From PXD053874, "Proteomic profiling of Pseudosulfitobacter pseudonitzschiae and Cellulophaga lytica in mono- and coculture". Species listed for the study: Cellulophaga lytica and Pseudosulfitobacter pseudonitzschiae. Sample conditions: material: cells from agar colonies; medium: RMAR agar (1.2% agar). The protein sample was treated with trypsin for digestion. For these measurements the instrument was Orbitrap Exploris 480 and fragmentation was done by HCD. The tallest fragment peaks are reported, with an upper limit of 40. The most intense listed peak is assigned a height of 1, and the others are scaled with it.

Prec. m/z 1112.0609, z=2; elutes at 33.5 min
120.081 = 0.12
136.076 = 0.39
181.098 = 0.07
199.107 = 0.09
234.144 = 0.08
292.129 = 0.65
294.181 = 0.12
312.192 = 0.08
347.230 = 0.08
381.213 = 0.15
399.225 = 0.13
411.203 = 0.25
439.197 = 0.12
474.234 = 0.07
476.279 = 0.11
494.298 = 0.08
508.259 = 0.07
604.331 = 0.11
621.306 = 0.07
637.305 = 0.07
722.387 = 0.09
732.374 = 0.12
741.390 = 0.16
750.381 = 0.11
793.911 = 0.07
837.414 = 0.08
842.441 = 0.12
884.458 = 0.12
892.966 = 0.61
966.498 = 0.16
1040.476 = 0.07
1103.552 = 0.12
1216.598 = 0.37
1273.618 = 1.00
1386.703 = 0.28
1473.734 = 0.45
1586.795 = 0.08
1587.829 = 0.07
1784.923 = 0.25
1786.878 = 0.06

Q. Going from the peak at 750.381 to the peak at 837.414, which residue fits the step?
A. The interval measures 87.033 and matches serine (S), residue mass 87.032.

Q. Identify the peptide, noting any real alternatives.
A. AGYFPTLSIGPNYTHQELSK
Confidence in the match: very strong, 99%

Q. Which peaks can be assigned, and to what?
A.
120.081 immonium F
136.076 immonium Y
181.098 int PT-H2O
199.107 int PT
234.144 y2
292.129 b3
294.181 int PTL-H2O
312.192 int PTL
347.230 y3
399.225 int PTLS
411.203 a4
439.197 b4
476.279 y4
604.331 y5
637.305 b6
722.387 a7
732.374 b7-H2O
741.390 y6
750.381 b7
793.911 y14++
837.414 b8
842.441 y7
884.458 y16-NH3++
892.966 y16++
966.498 y17++
1103.552 parent-NH3++
1216.598 y10
1273.618 y11
1386.703 y12
1473.734 y13
1784.923 y16

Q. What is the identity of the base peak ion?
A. The ion y11 gives the peak at m/z 1273.618; it corresponds to the last 11 residues (GPNYTHQELSK), charge 1+.

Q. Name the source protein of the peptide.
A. RND efflux system, outer membrane lipoprotein, NodT family (Celly_2347, F0RGW2, Cellulophaga lytica), residues 103 to 122.

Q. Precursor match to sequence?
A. From the calculated m/z, 1112.0577, an error of +2.9 ppm follows.